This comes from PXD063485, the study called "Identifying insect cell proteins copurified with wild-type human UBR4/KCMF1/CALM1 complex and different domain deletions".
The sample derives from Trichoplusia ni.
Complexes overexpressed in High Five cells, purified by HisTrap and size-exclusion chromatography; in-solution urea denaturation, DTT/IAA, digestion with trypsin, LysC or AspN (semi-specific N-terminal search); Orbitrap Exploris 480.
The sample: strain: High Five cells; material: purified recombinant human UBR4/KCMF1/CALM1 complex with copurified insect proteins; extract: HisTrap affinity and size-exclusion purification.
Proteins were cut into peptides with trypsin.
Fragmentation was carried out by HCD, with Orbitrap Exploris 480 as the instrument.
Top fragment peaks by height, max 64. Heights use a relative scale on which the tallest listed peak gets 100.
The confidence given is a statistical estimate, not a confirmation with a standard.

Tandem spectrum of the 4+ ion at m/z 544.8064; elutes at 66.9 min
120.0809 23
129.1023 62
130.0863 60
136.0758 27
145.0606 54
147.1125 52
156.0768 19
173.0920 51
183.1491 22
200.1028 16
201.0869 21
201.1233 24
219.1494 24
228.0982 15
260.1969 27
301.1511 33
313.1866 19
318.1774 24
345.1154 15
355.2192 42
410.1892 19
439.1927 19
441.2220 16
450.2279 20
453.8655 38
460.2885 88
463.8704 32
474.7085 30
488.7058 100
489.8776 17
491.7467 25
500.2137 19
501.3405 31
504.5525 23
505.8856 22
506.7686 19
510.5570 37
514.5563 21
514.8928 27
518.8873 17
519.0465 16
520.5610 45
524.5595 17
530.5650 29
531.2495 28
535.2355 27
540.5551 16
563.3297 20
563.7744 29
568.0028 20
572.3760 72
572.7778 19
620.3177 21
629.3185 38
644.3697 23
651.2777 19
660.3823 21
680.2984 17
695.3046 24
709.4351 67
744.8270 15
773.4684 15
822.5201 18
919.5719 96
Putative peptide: SGTTQFRAHSALPLHALQLK
Estimated probability: 0.99
Mods: none
Formula: C97H158N30O27
Calculated monoisotopic mass: 2175.1913 Da
Error: +2.4 ppm
Cleavages seen: 11 of 19
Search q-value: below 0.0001
From protein: FERM, ARHGEF and pleckstrin domain-containing protein 1-like (LOC113493045, A0A7E5VEA4)
Residues: 424-443
Marked peaks:
mz,ion
919.5719,y8
460.2885,y8^2+
572.3760,y5
709.4351,y6
129.1023,y1-H2O
130.0863,y1-NH3
145.0606,b2
147.1125,y1
355.2192,y6^2+
629.3185,b12^2+
501.3405,y4
563.7744,b11-H2O^2+
260.1969,y2
120.0809,imm(F)
644.3697,y17^3+
620.3177,b12-H2O^2+
660.3823,int PLHALQ
568.0028,y15^3+
572.7778,b11^2+
313.1866,int ALQ
822.5201,y7
228.0982,b3-H2O